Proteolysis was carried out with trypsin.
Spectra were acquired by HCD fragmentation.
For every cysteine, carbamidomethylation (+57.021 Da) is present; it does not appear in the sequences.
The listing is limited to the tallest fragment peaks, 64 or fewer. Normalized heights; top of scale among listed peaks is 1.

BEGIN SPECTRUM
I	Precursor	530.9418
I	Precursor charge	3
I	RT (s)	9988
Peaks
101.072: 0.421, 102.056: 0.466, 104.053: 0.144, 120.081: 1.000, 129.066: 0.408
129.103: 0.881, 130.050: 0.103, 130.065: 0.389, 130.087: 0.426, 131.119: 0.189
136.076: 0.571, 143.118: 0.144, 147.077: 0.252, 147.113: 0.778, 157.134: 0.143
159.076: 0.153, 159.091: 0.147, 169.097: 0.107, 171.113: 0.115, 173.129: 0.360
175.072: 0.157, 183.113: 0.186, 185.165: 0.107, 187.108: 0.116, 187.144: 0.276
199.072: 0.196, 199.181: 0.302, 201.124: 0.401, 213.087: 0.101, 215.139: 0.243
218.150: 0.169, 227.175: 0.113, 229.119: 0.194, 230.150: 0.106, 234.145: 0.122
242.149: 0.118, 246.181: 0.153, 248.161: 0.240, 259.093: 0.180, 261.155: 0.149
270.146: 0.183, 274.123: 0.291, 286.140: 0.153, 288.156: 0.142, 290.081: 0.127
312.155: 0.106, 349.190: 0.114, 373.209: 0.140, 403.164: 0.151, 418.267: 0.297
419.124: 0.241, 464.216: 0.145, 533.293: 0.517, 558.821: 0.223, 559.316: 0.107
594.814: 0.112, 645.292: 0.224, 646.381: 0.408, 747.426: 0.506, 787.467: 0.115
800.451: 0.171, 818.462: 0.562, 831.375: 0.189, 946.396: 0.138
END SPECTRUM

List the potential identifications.
1) LCEELQATLDGLTK | 99%

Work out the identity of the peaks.
imm(Q) (101.072), imm(E) (102.056), y1-H2O (129.103), y1-NH3 (130.087), y1 (147.113), y4-NH3^2 (201.124), y2-H2O (230.150), y2 (248.161), b2 (274.123), internal-LDG (286.140), b3 (403.164), y4 (418.267), internal-CEE (419.124), y5 (533.293), b5 (645.292), y6 (646.381), y7 (747.426), y8-H2O (800.451), y8 (818.462)

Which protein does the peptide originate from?
Cyclin-dependent kinase 2-interacting protein (CINP, Q9BW66), residues 91 to 104.

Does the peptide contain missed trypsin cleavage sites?
No missed sites.

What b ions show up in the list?
b2, b3 and b5.

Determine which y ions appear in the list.
y1, y2, y4, y5, y6, y7 and y8.